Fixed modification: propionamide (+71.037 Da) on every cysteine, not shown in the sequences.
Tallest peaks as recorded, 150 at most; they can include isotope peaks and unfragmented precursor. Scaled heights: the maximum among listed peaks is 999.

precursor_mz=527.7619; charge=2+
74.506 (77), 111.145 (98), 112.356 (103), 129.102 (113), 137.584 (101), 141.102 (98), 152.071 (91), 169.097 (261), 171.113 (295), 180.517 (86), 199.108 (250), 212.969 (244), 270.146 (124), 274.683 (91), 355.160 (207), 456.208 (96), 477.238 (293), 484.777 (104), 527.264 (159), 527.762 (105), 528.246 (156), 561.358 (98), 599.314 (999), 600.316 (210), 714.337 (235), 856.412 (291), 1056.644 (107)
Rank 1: TPAADPETPR
Match confidence: 99%
Chemical formula: C44H71N13O17; Calculated mass: 1053.5091 Da; Mass error: +0.2 ppm; Backbone bonds with an ion: 5 of 9; Protein match: DnaJ homolog subfamily C member 30, mitochondrial (DNAJC30, Q3SZ23); Protein positions: 130-139; Species: Bos taurus; Observed mass: 1053.509 Da
Fragment ions: y5 599.314; a2 171.113; y9++ 477.238; y8 856.412; internal-PA 169.097; b2 199.108; y6 714.337; y5 13C 600.316; internal-PAAD 355.160; b3 270.146; parent++ 527.762; internal-PA-CO 141.102; b5 456.208

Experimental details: Taxon: Bos taurus. Conditions of this sample: strain: German Holstein; material: kidney cortex and medulla; medium: total mixed ration, 15% crude protein. The protease here was trypsin. These spectra were measured on Q Exactive HF.